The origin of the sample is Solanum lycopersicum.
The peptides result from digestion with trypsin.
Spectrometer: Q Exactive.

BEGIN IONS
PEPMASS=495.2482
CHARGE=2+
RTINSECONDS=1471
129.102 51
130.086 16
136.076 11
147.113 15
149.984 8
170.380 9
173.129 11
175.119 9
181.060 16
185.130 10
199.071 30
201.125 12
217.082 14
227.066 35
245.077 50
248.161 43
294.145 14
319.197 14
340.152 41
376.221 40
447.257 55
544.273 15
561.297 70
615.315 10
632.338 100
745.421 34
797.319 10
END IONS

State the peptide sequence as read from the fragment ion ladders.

Precursor: m/z 495.2482; charge: 2+; neutral mass: 988.482 Da.

Reading the y ions from the C-terminus, with water plus a proton (19.018) as the start:
y1 147.113: +128.095 = K
y2 248.161: +101.048 = T
y3 319.197: +71.036 = A
y4 376.221: +57.024 = G
y5 447.257: +71.036 = A
y6 561.297: +114.040 = N
y7 632.338: +71.041 = A
y8 745.421: +113.083 = L/I
Step from the last y ion to MH+: 244.07 = a gap that fits D + E (order open)

Sequence with mass gaps: <244.07>LANAGATK. L stands for leucine or isoleucine, which have the same mass.

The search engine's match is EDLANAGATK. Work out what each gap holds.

244.07 = ED (calculated 244.070)
Calculated mass 988.483 Da; observed 988.482 Da.

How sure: high
Peaks accounted for: y1-H2O at 129.10, y1-NH3 at 130.09, y1 at 147.11, LA internal at 185.13, a2 at 217.08, b2-H2O at 227.07, b2 at 245.08, y2 at 248.16, y3 at 319.20, b3-H2O at 340.15, y4 at 376.22, y5 at 447.26, y6-NH3 at 544.27, y6 at 561.30, y7-NH3 at 615.32, y7 at 632.34, y8 at 745.42